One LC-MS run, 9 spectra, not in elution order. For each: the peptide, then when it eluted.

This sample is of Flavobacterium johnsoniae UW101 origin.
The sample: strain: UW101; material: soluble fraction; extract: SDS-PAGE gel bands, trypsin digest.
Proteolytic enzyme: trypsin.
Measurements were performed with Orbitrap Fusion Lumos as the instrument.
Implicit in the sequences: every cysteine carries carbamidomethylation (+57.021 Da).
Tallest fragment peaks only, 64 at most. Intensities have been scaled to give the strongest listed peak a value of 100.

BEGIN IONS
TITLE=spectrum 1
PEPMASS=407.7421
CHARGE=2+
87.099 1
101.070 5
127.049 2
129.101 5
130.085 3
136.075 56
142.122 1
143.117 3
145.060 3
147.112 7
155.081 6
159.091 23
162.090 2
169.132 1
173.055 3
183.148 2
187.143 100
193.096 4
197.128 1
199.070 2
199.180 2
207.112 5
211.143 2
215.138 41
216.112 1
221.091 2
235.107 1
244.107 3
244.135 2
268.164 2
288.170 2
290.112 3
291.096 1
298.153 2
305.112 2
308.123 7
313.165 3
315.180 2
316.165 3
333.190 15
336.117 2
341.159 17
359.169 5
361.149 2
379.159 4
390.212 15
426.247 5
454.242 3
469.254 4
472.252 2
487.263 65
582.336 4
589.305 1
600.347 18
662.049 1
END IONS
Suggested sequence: TLIPGWK 0.99
Peak annotations:
y1+: 147.112
y2+: 333.190
y3+: 390.212
y4+: 487.263
y4++: 244.135
y5+: 600.347
b2+: 215.138
y1-H2O+: 129.101
y1-NH3+: 130.085
y2-H2O+: 315.180
y2-NH3+: 316.165
y4-H2O+: 469.254
b2-H2O+: 197.128
a2+: 187.143
internal PG: 155.081
internal IP-CO: 183.148
internal IP: 211.143
internal GW-CO: 216.112
internal GW: 244.107
internal IPG: 268.164
internal PGW: 341.159
internal IPGW: 454.242
imm W: 159.091
RT: 33.7 min

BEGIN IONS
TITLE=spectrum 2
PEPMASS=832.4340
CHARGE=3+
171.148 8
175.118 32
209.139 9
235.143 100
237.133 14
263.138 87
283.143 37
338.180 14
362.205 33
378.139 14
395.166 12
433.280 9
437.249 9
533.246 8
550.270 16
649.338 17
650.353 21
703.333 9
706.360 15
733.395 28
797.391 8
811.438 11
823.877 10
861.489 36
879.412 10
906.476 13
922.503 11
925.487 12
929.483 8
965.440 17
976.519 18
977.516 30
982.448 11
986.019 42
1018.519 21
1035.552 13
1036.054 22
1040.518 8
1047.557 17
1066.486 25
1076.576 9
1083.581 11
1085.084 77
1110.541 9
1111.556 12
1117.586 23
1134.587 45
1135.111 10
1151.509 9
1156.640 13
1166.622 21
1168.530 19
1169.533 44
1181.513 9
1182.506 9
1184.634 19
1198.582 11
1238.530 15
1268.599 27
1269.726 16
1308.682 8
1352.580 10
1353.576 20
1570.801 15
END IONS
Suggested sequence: YVVVPRPNSATISADKM[+15.9949]NVVYR 0.99
Peak annotations:
y1+: 175.118
y2+: 338.180
y3+: 437.249
y5+: 650.353
y6+: 797.391
y7+: 925.487
y8+: 1040.518
y9+: 1111.556
y10+: 1198.582
y21++: 1166.622
b2+: 263.138
b3+: 362.205
b10+: 1083.581
b11+: 1184.634
b15+: 1570.801
y6-CH4SO+: 733.395
y7-CH4SO+: 861.489
y8-CH4SO+: 976.519
y9-CH4SO+: 1047.557
y10-CH4SO+: 1134.587
a2+: 235.143
a11+: 1156.640
RT: 28.2 min

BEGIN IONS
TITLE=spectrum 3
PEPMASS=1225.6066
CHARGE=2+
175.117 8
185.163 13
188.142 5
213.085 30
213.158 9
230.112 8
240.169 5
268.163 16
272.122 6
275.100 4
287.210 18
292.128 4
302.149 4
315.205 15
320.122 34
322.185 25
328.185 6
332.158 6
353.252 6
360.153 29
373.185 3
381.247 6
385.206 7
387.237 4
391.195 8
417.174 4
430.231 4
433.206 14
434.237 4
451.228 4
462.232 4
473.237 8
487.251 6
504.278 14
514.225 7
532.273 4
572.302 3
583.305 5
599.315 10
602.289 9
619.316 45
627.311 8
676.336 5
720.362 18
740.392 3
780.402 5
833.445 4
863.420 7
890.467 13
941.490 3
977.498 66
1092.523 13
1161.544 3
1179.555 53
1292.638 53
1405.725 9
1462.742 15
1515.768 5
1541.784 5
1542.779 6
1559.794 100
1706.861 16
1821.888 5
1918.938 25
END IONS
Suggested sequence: LVDGFPDFPGIISDSGLTPAEFR 0.99
Peak annotations:
y1+: 175.117
y2+: 322.185
y3+: 451.228
y5+: 619.316
y6+: 720.362
y7+: 833.445
y8+: 890.467
y9+: 977.498
y10+: 1092.523
y11+: 1179.555
y12+: 1292.638
y13+: 1405.725
y14+: 1462.742
y15+: 1559.794
y15++: 780.402
y16+: 1706.861
y17+: 1821.888
y18+: 1918.938
b2+: 213.158
b3+: 328.185
b4+: 385.206
b5+: 532.273
y5-NH3+: 602.289
y11-H2O+: 1161.544
y15-H2O+: 1541.784
y15-NH3+: 1542.779
a2+: 185.163
a5+: 504.278
internal PD: 213.085
internal PGI: 268.163
internal VDG: 272.122
internal GFP: 302.149
internal DGF: 320.122
internal FPD: 360.153
internal PGII: 381.247
internal DGFP: 417.174
internal PDFPG: 514.225
internal PGIISD: 583.305
internal PDFPGI: 627.311
RT: 49.6 min

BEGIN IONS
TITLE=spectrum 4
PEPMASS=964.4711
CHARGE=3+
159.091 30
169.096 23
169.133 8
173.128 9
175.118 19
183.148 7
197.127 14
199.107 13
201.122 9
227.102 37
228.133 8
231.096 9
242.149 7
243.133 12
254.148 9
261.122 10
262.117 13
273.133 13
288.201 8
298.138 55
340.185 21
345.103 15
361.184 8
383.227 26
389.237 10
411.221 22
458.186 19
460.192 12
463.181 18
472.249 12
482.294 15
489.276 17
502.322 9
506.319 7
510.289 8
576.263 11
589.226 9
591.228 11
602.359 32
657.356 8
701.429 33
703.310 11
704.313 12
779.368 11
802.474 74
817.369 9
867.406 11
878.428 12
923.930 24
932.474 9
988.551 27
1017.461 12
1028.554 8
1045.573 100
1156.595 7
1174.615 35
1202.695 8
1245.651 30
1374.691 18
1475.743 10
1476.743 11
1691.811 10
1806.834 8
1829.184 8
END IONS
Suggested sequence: APEIVFNWKDSETEAEGWTVINSLR 0.99
Peak annotations:
y1+: 175.118
y2+: 288.201
y4+: 489.276
y5+: 602.359
y6+: 701.429
y7+: 802.474
y8+: 988.551
y9+: 1045.573
y10+: 1174.615
y11+: 1245.651
y12+: 1374.691
y13+: 1475.743
y15+: 1691.811
y16+: 1806.834
b2+: 169.096
b3+: 298.138
b4+: 411.221
b5+: 510.289
b6+: 657.356
b16++: 923.930
y4-NH3+: 472.249
y9-NH3+: 1028.554
y10-H2O+: 1156.595
a4+: 383.227
a5+: 482.294
internal TV-CO: 173.128
internal PE-CO: 199.107
internal TV: 201.122
internal PE: 227.102
internal IN: 228.133
internal ET: 231.096
internal EI: 243.133
internal FN: 262.117
internal PEI: 340.185
internal VFN: 361.184
imm W: 159.091
y13+ isotope: 1476.743
RT: 43.3 min

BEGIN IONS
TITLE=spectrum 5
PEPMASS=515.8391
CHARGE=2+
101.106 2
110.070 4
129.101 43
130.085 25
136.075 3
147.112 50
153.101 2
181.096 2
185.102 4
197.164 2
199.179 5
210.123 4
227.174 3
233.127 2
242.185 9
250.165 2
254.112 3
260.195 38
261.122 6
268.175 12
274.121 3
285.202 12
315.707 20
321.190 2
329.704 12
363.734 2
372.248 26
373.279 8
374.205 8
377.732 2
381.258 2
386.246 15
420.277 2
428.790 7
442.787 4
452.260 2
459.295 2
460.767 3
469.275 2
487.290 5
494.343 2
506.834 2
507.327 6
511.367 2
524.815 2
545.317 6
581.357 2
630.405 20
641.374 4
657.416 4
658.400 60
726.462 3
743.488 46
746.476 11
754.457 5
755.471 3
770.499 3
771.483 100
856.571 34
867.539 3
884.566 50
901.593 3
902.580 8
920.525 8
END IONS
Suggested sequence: KRPYIILK 0.99
Peak annotations:
y1+: 147.112
y2+: 260.195
y3+: 373.279
y6+: 746.476
y7+: 902.580
b2+: 285.202
b4+: 545.317
b5+: 658.400
b5++: 329.704
b6+: 771.483
b6++: 386.246
b7+: 884.566
b7++: 442.787
y1-H2O+: 129.101
y1-NH3+: 130.085
y2-H2O+: 242.185
b2-NH3+: 268.175
b5-NH3+: 641.374
b5-NH3++: 321.190
b6-NH3+: 754.457
b6-NH3++: 377.732
b7-NH3+: 867.539
a1+: 101.106
a5+: 630.405
a6+: 743.488
a7+: 856.571
parent-H2O++: 506.834
parent-NH3++: 507.327
internal II-CO: 199.179
internal II: 227.174
internal PY-CO: 233.127
internal PY: 261.122
internal PYI: 374.205
internal PYII: 487.290
imm Y: 136.075
RT: 22.8 min

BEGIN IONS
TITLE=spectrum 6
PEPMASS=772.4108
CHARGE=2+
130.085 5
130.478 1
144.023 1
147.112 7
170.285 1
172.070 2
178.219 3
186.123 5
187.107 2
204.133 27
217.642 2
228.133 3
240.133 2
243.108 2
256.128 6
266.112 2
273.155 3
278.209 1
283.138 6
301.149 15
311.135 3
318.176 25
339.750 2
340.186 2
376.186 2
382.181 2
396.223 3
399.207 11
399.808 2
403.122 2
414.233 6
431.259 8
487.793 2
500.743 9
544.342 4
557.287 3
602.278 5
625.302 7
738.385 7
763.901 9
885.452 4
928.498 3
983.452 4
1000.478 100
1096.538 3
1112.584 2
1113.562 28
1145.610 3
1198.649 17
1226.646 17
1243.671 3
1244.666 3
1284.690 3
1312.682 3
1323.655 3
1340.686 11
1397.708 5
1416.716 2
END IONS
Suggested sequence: NQRPELFDILNGK 0.99
Peak annotations:
y1+: 147.112
y2+: 204.133
y3+: 318.176
y4+: 431.259
y5+: 544.342
y10+: 1145.610
b2+: 243.108
b3+: 399.207
b5+: 625.302
b6+: 738.385
b7+: 885.452
b8+: 1000.478
b8++: 500.743
b9+: 1113.562
b9++: 557.287
b10+: 1226.646
b11+: 1340.686
b12+: 1397.708
y1-NH3+: 130.085
y2-H2O+: 186.123
y2-NH3+: 187.107
y3-NH3+: 301.149
y4-NH3+: 414.233
y11-NH3+: 1284.690
b3-NH3+: 382.181
b8-NH3+: 983.452
b9-NH3+: 1096.538
b11-NH3+: 1323.655
a10+: 1198.649
parent-NH3++: 763.901
internal NG: 172.070
internal LN: 228.133
internal PEL: 340.186
internal LFD: 376.186
internal PELFD: 602.278
RT: 35.3 min

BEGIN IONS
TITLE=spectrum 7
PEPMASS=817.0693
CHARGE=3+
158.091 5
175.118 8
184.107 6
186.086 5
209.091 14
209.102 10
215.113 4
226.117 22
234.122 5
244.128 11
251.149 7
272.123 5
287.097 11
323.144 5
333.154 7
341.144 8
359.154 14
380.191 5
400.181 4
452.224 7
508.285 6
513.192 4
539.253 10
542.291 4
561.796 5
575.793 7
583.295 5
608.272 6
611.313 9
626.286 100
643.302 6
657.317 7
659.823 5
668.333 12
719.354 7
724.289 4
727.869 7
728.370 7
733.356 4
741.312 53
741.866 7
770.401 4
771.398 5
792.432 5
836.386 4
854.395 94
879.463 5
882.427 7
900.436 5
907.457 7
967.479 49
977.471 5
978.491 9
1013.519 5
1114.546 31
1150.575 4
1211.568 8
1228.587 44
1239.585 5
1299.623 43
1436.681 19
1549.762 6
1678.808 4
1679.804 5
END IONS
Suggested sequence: DKDGNLKEIHANFIIDSSGYGR 0.99
Peak annotations:
y1+: 175.118
y4+: 452.224
y5+: 539.253
y6+: 626.286
y7+: 741.312
y8+: 854.395
y9+: 967.479
y10+: 1114.546
y11+: 1228.587
y12+: 1299.623
y13+: 1436.681
y14+: 1549.762
y15+: 1678.808
b2+: 244.128
b3+: 359.154
b6+: 643.302
b7+: 771.398
b8+: 900.436
b9+: 1013.519
b10+: 1150.575
b10++: 575.793
b11++: 611.313
b12++: 668.333
b13++: 741.866
y1-NH3+: 158.091
y2-NH3+: 215.113
y6-H2O+: 608.272
y7-NH3+: 724.289
y8-H2O+: 836.386
y11-NH3+: 1211.568
b2-H2O+: 226.117
b3-H2O+: 341.144
b5-NH3+: 513.192
b8-H2O+: 882.427
b12-NH3++: 659.823
b13-NH3++: 733.356
internal AN: 186.086
internal HA: 209.102
internal IH: 251.149
internal DGN: 287.097
internal HAN: 323.144
internal ANF: 333.154
internal EIH: 380.191
internal DGNL: 400.181
internal KEIH: 508.285
y15+ isotope: 1679.804
RT: 30.8 min

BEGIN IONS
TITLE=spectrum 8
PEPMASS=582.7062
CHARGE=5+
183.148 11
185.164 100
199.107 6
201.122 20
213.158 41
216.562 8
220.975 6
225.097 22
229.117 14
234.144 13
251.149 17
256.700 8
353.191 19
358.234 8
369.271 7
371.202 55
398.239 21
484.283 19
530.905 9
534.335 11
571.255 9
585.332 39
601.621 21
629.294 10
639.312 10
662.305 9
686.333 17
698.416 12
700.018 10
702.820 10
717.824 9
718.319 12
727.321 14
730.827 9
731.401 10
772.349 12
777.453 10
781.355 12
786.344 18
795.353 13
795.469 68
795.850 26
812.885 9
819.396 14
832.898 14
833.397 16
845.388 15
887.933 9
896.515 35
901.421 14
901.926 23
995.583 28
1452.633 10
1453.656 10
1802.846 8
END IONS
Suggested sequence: LVESM[+15.9949]KDVVSHEFFHIVTPLTIHSK 0.99
Peak annotations:
y2+: 234.144
y3+: 371.202
y4+: 484.283
y5+: 585.332
y6+: 698.416
y7+: 795.469
y7++: 398.239
y8+: 896.515
y9+: 995.583
b2+: 213.158
b14++: 832.898
b15++: 901.421
y3-H2O+: 353.191
y7-H2O+: 777.453
a2+: 185.164
internal TP: 199.107
internal VT: 201.122
internal SH: 225.097
internal VE: 229.117
internal HI: 251.149
b14++ isotope: 833.397
b15++ isotope: 901.926
RT: 33.8 min

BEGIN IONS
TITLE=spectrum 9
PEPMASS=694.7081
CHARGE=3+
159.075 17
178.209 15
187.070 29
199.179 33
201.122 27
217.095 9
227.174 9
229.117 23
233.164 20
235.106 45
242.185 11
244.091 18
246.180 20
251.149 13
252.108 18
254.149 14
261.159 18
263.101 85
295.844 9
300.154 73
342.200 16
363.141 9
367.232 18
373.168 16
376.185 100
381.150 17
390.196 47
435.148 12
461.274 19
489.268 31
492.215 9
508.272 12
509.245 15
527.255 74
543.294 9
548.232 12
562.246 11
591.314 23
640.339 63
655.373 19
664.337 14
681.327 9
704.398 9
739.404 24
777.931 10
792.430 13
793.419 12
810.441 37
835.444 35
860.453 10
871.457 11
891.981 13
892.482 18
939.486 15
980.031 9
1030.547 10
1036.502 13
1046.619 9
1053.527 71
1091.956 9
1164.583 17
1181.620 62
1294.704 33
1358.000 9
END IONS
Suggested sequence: ADLIDFLIKNEAVLHNEK 0.99
Peak annotations:
y3+: 390.196
y4+: 527.255
y5+: 640.339
y6+: 739.404
y7+: 810.441
y8+: 939.486
y9+: 1053.527
y10+: 1181.620
y10++: 591.314
y11+: 1294.704
y12++: 704.398
y13++: 777.931
y14++: 835.444
y15++: 891.981
b2+: 187.070
b3+: 300.154
y3-NH3+: 373.168
y4-H2O+: 509.245
y7-H2O+: 792.430
y7-NH3+: 793.419
y9-NH3+: 1036.502
a2+: 159.075
internal LI-CO: 199.179
internal DL-CO: 201.122
internal LI: 227.174
internal DL: 229.117
internal FL-CO: 233.164
internal DF-CO: 235.106
internal IK: 242.185
internal NE: 244.091
internal LH: 251.149
internal HN: 252.108
internal FL: 261.159
internal DF: 263.101
internal DLI: 342.200
internal HNE-H2O: 363.141
internal IDF: 376.185
internal HNE: 381.150
internal LIDF: 489.268
y15++ isotope: 892.482
RT: 41.0 min